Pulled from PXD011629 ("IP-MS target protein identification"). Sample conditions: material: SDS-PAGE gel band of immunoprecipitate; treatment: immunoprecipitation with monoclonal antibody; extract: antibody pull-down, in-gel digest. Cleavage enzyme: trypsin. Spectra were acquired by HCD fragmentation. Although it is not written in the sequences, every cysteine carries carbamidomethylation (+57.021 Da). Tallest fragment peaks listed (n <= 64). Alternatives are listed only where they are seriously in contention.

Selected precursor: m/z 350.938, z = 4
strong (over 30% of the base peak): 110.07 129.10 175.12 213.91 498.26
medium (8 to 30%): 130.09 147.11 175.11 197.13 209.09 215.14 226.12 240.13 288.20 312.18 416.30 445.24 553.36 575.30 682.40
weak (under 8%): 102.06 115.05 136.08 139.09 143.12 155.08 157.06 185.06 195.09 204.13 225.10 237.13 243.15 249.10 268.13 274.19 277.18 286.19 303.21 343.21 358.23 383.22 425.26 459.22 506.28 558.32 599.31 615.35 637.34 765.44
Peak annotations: [(147.11, "y1 +K"), (303.21, "y2 +R"), (416.30, "y3 +I"), (553.36, "y4 +H"), (277.18, "y4++"), (682.40, "y5 +E"), (459.22, "b4"), (129.10, "y1-H2O"), (130.09, "y1-NH3"), (286.19, "y2-NH3"), (185.06, "b2-NH3"), (102.06, "immonium E"), (110.07, "immonium H")]
Candidate: SNKEIM(ox)EHIRK
How sure: confident
Mods: oxidation on M6 | Bond coverage: 6 of 10 | From protein: Small ribosomal subunit protein mS25 (MRPS25, P82663) | Species: Homo sapiens | Precursor neutral mass: 1399.723 Da